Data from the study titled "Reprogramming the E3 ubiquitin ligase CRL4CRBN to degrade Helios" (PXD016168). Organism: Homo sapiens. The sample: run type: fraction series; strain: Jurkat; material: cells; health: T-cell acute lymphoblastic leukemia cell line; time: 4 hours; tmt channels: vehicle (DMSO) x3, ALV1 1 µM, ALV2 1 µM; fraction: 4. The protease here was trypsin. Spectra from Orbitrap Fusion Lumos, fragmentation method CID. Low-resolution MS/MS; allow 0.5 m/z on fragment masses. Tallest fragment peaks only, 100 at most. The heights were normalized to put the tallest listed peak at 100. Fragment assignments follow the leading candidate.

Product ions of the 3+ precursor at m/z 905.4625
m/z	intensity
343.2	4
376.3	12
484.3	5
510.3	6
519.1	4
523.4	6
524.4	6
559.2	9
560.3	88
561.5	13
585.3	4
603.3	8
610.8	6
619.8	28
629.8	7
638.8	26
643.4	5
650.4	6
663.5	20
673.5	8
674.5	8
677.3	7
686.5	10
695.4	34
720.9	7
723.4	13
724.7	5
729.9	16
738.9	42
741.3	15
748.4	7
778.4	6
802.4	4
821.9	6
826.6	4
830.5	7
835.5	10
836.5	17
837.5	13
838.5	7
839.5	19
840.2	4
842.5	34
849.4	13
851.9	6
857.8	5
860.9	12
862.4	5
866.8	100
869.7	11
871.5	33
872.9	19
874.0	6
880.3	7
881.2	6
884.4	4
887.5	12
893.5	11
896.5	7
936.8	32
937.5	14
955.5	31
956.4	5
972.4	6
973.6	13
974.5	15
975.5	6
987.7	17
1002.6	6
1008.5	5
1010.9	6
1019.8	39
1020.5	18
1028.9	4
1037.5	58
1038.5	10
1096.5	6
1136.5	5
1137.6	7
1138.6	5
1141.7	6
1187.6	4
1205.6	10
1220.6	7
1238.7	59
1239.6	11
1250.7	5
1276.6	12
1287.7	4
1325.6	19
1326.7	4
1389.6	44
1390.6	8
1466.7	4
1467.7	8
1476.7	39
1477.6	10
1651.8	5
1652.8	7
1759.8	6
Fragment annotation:
- y(1) +K[+229.1629], 376.3
- y(3) +PS, 560.3
- y(4) +T[+79.9663], 741.3
- y(5) +T, 842.5
- y(6) +L, 955.5
- y(8) +SV, 1141.7
- y(9) +P, 1238.7
- y(9)^2, 619.8
- y(10) +S, 1325.6
- y(10)^2, 663.5
- y(14)^2, 839.5
- y(18)^2, 1019.8
- b(4), 677.3
- b(5) +A, 748.4
- b(6) +T, 849.4
- b(8) +ST, 1037.5
- b(10) +PA, 1205.6
- b(11) +A, 1276.6
- b(11)^2, 638.8
- b(12) +L, 1389.6
- b(12)^2, 695.4
- b(13) +S, 1476.7
- b(13)^2, 738.9
- b(16) +PSV, 1759.8
- b(17)^2 +L, 936.8
- b(18)^2 +T, 987.7
- y(4)-H3PO4, 643.4
- y(4)-H2O, 723.4
- y(9)-H2O, 1220.6
- b(8)-NH3, 1020.5
- b(10)-H2O, 1187.6
- b(11)-H2O^2, 629.8
- b(12)-H2O^2, 686.5
- b(13)-H2O^2, 729.9
- b(14)-H2O^2, 778.4
- b(15)-H2O^2, 821.9
- b(16)-H2O^2, 871.5
- precursor-H3PO4^3, 872.9
- y(3)+i, 561.5
- y(6)+i, 956.4
- b(8)+i, 1038.5
- y(9)+i, 1239.6
- y(10)+i, 1326.7
- b(12)+i, 1390.6
- b(13)+i, 1477.6
Rank 1: [+229.1629]-DSMNATSTPAALSPSVLTT[+79.9663]PSK[+229.1629]
Reliability: secure, 98%
Modified residues: a TMT 6/10/11-plex tag on the N-terminus, phosphorylation on T19 and a TMT 6/10/11-plex tag on K22; Elemental formula: C107[13C]8H195N26[15N]2O42PS; Calculated mass: 2713.3651 Da; Precursor error: +0.2 ppm; Bond coverage: 14 of 21; Observed mass: 2713.366 Da